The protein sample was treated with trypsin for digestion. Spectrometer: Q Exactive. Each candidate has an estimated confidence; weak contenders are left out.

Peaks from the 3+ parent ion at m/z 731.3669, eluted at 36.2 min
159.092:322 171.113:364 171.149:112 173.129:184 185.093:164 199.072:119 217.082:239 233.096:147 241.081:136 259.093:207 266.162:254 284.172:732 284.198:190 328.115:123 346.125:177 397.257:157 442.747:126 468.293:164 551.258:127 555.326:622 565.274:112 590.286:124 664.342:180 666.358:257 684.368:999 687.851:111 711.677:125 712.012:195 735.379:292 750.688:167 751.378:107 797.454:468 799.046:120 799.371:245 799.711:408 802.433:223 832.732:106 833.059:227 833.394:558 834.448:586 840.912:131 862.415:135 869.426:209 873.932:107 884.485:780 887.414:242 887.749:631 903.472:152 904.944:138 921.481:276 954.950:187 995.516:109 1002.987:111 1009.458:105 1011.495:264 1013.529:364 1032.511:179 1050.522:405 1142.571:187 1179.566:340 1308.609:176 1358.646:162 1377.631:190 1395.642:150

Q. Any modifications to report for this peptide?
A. No modification to report.

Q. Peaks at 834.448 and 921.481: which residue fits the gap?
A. Gap: 87.033 | Match: serine (S) | Residue mass: 87.032

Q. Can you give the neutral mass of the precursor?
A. The expression (m/z − 1.00728) × 3 evaluates to 2191.079 Da.

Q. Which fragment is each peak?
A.
- b2, 171.113
- internal SE-H2O, 199.072
- internal SE, 217.082
- internal EE-H2O, 241.081
- internal EE, 259.093
- y2-H2O, 266.162
- y2, 284.172
- b3, 284.198
- internal SEE-H2O, 328.115
- internal SEE, 346.125
- y3, 397.257
- y8++, 442.747
- y4, 468.293
- y5, 555.326
- b11++, 590.286
- y6-H2O, 666.358
- y6, 684.368
- b7, 735.379
- y7, 797.454
- b8, 834.448
- y8, 884.485
- b9-H2O, 903.472
- b9, 921.481
- y9-H2O, 995.516
- y18-NH3++, 1002.987
- y18++, 1011.495
- y9, 1013.529
- b10-H2O, 1032.511
- b10, 1050.522
- y10, 1142.571
- b11, 1179.566
- b12, 1308.609
- y12, 1358.646
- b13-H2O, 1377.631
- b13, 1395.642

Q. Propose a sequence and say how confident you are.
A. GILADHQVSEEESLESAIHK, secure, 99%

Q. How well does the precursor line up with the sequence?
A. Using the theoretical m/z of 731.3658, one obtains an error of +1.4 ppm.

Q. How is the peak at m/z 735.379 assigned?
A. For m/z 735.379, the assignment is b7: the first 7 residues (GILADHQ), charge 1+.

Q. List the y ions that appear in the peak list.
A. y2, y3, y4, y5, y6, y7, y8, y9, y10, y12 and y18.